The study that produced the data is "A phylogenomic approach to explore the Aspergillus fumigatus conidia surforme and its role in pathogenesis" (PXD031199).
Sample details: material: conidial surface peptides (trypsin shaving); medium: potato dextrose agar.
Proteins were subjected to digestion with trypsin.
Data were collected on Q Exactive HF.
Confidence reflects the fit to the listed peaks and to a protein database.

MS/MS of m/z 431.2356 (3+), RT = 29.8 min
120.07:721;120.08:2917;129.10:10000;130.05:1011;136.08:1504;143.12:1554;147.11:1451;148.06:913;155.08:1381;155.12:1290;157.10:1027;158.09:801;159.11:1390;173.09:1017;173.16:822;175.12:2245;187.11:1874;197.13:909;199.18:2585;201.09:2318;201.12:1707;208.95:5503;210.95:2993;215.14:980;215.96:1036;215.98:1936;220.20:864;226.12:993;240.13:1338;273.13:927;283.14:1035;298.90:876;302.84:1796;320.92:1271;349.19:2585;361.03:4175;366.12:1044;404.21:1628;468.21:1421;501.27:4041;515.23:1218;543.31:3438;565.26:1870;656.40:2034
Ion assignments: 129.10 -> y1-H2O, 147.11 -> y1, 240.13 -> b2-H2O, 283.14 -> y5++, 404.21 -> y4-CH4SO, 468.21 -> y4, 501.27 -> y5-CH4SO, 543.31 -> b5, 565.26 -> y5, 656.40 -> b6
Matches:
* KEITALAPSSM[Oxidation]K [favoured, 80%]
* other [outside chance, 20%]